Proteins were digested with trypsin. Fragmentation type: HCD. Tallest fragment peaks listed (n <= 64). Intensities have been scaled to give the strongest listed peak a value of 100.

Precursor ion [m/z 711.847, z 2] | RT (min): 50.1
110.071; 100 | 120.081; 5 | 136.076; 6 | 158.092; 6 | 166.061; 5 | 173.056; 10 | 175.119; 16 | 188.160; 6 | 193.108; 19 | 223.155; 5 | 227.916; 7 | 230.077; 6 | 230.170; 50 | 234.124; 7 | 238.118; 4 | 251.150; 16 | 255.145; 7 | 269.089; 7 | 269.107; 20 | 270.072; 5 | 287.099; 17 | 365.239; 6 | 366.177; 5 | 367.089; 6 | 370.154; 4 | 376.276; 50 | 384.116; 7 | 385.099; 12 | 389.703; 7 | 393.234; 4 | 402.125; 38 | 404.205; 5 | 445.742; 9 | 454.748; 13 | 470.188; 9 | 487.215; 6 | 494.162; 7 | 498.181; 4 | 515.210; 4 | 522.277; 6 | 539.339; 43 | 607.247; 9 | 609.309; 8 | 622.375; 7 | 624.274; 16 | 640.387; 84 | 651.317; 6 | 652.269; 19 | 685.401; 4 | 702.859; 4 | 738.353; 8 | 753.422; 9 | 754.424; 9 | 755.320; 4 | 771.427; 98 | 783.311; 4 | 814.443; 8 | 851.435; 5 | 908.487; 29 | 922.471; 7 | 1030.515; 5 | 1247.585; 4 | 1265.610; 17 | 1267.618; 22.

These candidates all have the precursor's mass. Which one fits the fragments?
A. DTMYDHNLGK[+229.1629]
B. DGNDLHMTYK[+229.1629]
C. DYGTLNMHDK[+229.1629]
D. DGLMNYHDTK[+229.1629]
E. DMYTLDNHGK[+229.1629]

B, sequence DGNDLHMTYK[+229.1629].

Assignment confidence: 0.99
What each peak is: 110.071 -> imm. H, 771.427 -> y4, 640.387 -> y3, 376.276 -> y1, 230.170 -> cleaved tag, 539.339 -> y2, 402.125 -> b4, 908.487 -> y5, 269.107 -> internal HM, 652.269 -> b6, 287.099 -> b3, 251.150 -> internal LH, 624.274 -> a6, 454.748 -> y5 2+, 385.099 -> b4-NH3, 173.056 -> b2, 445.742 -> y5-H2O 2+, 753.422 -> y4-H2O, 622.375 -> y3-H2O, 269.089 -> b3-H2O, 384.116 -> b4-H2O, 230.077 -> internal ND, 136.076 -> imm. Y, 487.215 -> a5, 270.072 -> b3-NH3, 223.155 -> internal LH-CO, 366.177 -> internal DLH, 515.210 -> b5, 783.311 -> b7, 498.181 -> b5-NH3, 370.154 -> internal HMT, 755.320 -> a7